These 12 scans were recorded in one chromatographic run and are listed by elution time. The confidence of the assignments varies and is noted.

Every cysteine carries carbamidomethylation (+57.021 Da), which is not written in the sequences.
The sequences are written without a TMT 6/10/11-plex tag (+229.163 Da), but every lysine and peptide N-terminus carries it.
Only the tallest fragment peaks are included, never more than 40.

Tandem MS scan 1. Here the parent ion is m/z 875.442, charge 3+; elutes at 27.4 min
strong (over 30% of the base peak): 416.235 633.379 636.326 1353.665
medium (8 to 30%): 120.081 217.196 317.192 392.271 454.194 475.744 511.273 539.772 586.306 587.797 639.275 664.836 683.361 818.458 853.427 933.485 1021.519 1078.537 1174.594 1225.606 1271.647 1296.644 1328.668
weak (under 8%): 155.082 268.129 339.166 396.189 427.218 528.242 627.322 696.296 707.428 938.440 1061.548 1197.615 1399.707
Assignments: 1271.647: y11; 636.326: y11²⁺; 1328.668: y12 +G; 664.836: y12²⁺; 1399.707: y13 +A; 416.235: b2 +GE; 586.306: b4 +P(+15.99)G; 683.361: b5 +P; 853.427: b7 +P(+15.99)G; 1021.519: b9 +PA; 1078.537: b10 +G; 1225.606: b11 +F; 1296.644: b12 +A; 1353.665: b13 +G; 627.322: y11-H2O²⁺; 511.273: b3-H2O; 1197.615: a11; 155.082: int GP; 268.129: int P(+15.99)GP; 339.166: int P(+15.99)GPA; 396.189: int P(+15.99)GPAG; 120.081: imm. F
Possible peptides:
* GEP(+15.99)GPP(+15.99)GPAGFAGP(+15.99)P(+15.99)GADGQP(+15.99)GAK - low

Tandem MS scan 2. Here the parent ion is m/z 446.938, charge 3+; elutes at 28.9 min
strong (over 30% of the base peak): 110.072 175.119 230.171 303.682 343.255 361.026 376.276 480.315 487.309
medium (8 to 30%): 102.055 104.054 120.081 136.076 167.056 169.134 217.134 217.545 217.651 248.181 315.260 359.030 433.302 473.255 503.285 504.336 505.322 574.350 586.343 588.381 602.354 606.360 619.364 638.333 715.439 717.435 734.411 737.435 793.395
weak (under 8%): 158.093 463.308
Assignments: 376.276: y1 +K; 487.309: y2 +E(-18.01); 343.255: b1 +L; 503.285: b2 +C; 602.354: b3 +V; 715.439: b4 +L; 606.360: y3-H2O; 303.682: y3-H2O²⁺; 315.260: a1; 110.072: imm. H; 230.171: intact tag
Possible peptides:
* LCVLHE(-18.01)K - high
Modifications: dehydration on E6
Molecular formula: C55[13C]8H105N13[15N]2O14S
Theoretical neutral mass: 1337.7895 Da
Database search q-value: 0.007

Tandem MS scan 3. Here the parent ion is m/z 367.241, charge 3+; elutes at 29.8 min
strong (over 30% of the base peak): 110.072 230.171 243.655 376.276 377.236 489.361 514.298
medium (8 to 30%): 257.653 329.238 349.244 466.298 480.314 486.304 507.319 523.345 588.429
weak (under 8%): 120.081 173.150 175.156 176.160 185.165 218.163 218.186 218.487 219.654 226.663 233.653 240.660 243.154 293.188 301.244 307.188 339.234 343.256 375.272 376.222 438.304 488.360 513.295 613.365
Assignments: 514.298: y4; 257.653: y4²⁺; 613.365: y5 +V; 307.188: y5²⁺; 329.238: b1 +V; 301.244: a1; 230.171: intact tag
Possible peptides:
* VRVIEPR at M+2 - high
Modifications: only the fixed ones
Molecular formula: C46[13C]4H89N14[15N]O12
Theoretical neutral mass: 1096.6920 Da
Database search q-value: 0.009

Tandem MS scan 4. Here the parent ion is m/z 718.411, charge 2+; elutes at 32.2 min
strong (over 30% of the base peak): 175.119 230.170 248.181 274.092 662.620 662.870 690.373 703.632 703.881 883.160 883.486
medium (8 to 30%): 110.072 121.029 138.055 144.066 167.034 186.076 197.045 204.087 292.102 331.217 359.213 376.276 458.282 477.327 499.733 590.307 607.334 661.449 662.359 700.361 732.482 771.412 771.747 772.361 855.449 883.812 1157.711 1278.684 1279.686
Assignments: 175.119: y1 +R; 331.217: b1 +T; 230.170: intact tag
Possible peptides:
* TAVSLYSNPVR - low
* TNQRPHAVQR - very low

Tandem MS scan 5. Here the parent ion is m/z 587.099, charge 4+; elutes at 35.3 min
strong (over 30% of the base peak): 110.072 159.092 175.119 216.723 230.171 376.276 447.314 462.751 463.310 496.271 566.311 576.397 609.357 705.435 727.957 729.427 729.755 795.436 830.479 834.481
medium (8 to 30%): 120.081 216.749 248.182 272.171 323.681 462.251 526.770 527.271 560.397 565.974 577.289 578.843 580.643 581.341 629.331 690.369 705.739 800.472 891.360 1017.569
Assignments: 376.276: y1 +K; 830.479: y5; 727.957: y9²⁺; 323.681: b3²⁺ +MER; 629.331: b3-NH3; 462.251: a2; 120.081: imm. F; 230.171: intact tag
Possible peptides:
* MERPFPGIKPEEVK at M+1 - moderate

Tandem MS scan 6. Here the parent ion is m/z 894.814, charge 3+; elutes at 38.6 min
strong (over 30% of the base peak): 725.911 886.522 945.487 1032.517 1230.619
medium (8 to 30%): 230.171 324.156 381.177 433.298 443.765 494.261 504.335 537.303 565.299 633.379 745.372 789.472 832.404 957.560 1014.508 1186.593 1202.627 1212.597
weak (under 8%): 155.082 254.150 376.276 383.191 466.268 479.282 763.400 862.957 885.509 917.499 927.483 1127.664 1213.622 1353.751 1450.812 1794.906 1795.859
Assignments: 376.276: y1 +K; 433.298: y2 +G; 504.335: y3 +A; 633.379: y4 +E; 789.472: y6 +GV; 886.522: y7 +P; 443.765: y7²⁺; 957.560: y8 +A; 479.282: y8²⁺; 1127.664: y10 +GL; 1353.751: y12 +PE; 1450.812: y13 +P; 725.911: y13²⁺; 745.372: b6; 832.404: b7 +S; 945.487: b8 +I; 1032.517: b9 +S; 1230.619: b11 +PT; 1794.906: b17; 927.483: b8-H2O; 1014.508: b9-H2O; 1212.597: b11-H2O; 1202.627: a11; 155.082: int PG; 254.150: int PGV; 324.156: int PPE; 381.177: int PPEG; 383.191: int SPTP; 494.261: int PPEGL; 565.299: int PPEGLA; 230.171: intact tag
Possible peptides:
* SQGGGESISPTPPEGLAPGVEAGK at M+2 - very high
Modifications: only the fixed ones
Molecular formula: C110[13C]8H192N28[15N]2O40
Theoretical neutral mass: 2679.4121 Da
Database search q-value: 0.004

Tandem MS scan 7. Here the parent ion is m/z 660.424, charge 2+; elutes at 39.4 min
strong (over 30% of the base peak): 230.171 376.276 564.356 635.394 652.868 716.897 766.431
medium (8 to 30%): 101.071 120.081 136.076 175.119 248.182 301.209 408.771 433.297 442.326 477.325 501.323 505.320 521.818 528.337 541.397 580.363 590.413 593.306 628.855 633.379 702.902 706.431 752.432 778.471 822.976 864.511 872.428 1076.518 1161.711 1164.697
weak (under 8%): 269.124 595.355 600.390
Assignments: 376.276: y1 +K; 590.413: y3 +TL; 301.209: b1 +A; 501.323: b3 +SI; 600.390: b4 +V; 230.171: intact tag
Possible peptides:
* ASIVETLK at M+1 - low

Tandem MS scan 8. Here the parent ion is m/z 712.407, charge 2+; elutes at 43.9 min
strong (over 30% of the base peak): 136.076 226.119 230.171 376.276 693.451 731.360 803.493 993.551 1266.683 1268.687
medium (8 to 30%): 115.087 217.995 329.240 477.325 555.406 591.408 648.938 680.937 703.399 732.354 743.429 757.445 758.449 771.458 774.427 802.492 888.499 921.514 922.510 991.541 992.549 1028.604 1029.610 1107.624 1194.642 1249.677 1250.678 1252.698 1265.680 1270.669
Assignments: 376.276: y1 +K; 693.451: y4 +GFL; 731.360: b5; 921.514: y6-H2O; 703.399: prec-H2O²⁺; 230.171: intact tag; 922.510: y6-H2O iso1
Possible peptides:
* PTGMDGFLK - low

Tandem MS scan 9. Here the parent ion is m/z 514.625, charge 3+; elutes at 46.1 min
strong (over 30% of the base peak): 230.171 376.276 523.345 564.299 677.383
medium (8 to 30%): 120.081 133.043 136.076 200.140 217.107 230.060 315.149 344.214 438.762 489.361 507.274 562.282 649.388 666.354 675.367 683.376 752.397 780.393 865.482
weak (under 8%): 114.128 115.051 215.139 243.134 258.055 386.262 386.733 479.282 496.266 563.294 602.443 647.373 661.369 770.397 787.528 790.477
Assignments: 376.276: y1 +K; 523.345: y2 +F; 683.376: y3 +C; 752.397: y4 +S(-18.01); 865.482: y5 +L; 344.214: b1 +N; 507.274: b2 +Y; 564.299: b3 +G; 677.383: b4 +L; 666.354: y3-NH3; 479.282: a2; 649.388: a4; 230.060: int S(-18.01)C; 120.081: imm. F; 133.043: imm. C(cam); 136.076: imm. Y; 230.171: intact tag
Possible peptides:
* NYGLLS(-18.01)CFK - high
Modifications: dehydration on S6
Molecular formula: C66[13C]8H114N14[15N]2O17S
Theoretical neutral mass: 1540.8478 Da
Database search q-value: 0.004

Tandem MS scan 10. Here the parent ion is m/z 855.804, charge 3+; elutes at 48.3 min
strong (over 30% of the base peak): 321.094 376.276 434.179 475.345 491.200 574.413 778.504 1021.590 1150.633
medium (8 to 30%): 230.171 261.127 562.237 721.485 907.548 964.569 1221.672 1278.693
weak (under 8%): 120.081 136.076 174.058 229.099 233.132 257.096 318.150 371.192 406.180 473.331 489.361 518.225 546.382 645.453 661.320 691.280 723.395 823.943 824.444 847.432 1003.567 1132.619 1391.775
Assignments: 376.276: y1 +K; 489.361: y2 +L; 546.382: y3 +G; 645.453: y4 +V; 230.171: intact tag
Possible peptides:
* VMDDVM(+15.99)ASNLNSAVQVVGLK at M+1 - low
* VM(+15.99)DDVMASNLNSAVQVVGLK at M+1 - very low

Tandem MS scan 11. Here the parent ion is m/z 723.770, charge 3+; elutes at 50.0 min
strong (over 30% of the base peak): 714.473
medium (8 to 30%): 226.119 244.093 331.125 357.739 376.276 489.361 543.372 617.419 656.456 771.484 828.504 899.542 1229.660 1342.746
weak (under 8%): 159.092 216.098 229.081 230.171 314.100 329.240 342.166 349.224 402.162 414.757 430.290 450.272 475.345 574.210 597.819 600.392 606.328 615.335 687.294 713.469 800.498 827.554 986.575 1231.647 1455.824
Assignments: 376.276: y1 +K; 489.361: y2 +L; 617.419: y3 +Q; 714.473: y4 +P; 357.739: y4²⁺; 827.554: y5 +I; 329.240: b1 +V; 430.290: b2 +T; 543.372: b3 +I; 656.456: b4 +L; 771.484: b5 +N(+0.98); 828.504: b6 +G; 899.542: b7 +A; 986.575: b8 +S; 1229.660: b10 +QD; 1342.746: b11 +L; 1455.824: b12 +I; 600.392: y3-NH3; 349.224: y4-NH3²⁺; 216.098: int SQ; 226.119: int PQ; 244.093: int QD; 331.125: int SQD; 402.162: int ASQD; 230.171: intact tag
Possible peptides:
* VTILN(+0.98)GASQDLIPQLK - very high
Modifications: deamidation on N5
Molecular formula: C92[13C]8H171N21[15N]2O29
Theoretical neutral mass: 2168.2822 Da
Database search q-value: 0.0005

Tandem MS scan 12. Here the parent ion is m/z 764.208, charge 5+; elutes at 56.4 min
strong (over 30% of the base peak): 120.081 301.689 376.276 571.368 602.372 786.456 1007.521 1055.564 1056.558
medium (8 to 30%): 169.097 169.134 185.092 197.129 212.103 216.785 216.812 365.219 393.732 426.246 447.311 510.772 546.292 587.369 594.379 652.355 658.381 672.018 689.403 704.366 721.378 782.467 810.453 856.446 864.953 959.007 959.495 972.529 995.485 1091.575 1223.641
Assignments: 376.276: y1 +K; 602.372: y3 +PE; 301.689: y3²⁺; 689.403: y4 +S; 786.456: y5 +P; 393.732: y5²⁺; 1007.521: y16²⁺; 571.368: b3 +ILD; 782.467: b5 +PN; 1055.564: b8 +SGE; 1223.641: b10 +PA; 169.097: int PA; 169.134: int PV-CO; 185.092: int SP; 197.129: int PV; 212.103: int PN; 365.219: int PAPV; 120.081: imm. F; 1056.558: b8 iso1
Possible peptides:
* ILDPNSGEPAPVLSSPPPTDLSTFLSFPSPEK with a sodium ion in place of a proton (+21.982 Da); the site is not settled - low

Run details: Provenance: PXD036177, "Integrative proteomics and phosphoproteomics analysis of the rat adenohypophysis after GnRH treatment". In terms of species, the sample is from Rattus norvegicus. Sample details: material: adenohypophysis; multiplexed conditions: negative control and GnRH (gonadorelin) treated. The peptides come from proteins digested with trypsin. Instrument used: Q Exactive HF. Fragmentation used: HCD.